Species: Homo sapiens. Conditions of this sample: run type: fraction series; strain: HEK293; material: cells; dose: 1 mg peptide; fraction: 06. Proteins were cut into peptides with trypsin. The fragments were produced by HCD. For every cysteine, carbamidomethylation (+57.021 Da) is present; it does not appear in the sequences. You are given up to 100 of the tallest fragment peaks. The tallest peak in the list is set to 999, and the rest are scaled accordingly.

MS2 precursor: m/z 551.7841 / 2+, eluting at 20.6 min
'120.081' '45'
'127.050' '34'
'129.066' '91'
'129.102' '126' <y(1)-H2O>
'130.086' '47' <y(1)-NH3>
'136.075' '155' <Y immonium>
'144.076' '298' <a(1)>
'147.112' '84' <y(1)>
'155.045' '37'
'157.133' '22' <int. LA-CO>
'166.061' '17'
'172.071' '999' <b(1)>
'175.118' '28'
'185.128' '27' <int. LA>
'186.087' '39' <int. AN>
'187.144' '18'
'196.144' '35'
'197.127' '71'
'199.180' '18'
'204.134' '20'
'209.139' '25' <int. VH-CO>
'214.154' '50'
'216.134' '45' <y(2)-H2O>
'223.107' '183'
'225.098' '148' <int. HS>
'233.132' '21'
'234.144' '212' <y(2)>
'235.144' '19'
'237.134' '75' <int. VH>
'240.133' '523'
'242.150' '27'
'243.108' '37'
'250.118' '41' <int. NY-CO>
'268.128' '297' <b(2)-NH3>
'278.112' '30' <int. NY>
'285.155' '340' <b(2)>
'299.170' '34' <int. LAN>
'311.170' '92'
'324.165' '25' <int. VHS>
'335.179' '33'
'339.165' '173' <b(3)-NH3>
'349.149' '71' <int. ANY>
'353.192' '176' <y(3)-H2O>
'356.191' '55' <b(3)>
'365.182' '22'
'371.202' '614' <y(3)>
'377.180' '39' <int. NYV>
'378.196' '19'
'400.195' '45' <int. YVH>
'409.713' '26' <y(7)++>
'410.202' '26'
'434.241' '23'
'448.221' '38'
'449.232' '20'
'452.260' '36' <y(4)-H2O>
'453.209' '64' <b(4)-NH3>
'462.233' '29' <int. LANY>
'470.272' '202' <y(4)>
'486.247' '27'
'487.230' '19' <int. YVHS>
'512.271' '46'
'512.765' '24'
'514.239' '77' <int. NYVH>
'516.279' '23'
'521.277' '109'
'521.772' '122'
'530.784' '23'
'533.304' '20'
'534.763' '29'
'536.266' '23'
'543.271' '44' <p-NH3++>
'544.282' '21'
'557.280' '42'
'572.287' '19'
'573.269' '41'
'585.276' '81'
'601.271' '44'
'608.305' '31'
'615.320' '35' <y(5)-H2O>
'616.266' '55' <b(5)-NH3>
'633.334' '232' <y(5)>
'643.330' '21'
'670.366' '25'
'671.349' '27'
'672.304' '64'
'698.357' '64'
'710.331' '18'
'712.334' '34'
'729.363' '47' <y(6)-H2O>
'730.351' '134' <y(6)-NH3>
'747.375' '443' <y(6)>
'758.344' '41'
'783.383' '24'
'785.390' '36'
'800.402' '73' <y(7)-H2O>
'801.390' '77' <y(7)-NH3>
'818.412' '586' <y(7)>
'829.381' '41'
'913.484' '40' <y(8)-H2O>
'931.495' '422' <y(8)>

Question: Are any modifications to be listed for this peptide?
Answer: Yes, list carbamylation on the N-terminus.

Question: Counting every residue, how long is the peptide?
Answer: It has 9 residues.

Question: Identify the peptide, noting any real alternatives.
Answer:
1. [+43.0058]-QLANYVHSK | 99%

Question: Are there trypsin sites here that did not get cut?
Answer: No missed sites.

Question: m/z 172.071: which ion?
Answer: The annotation at m/z 172.071 is b(1), which stands for the first residue (Q), charge 1+.

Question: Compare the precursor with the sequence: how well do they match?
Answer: Referenced to the computed m/z of 551.7856, the error is -2.8 ppm.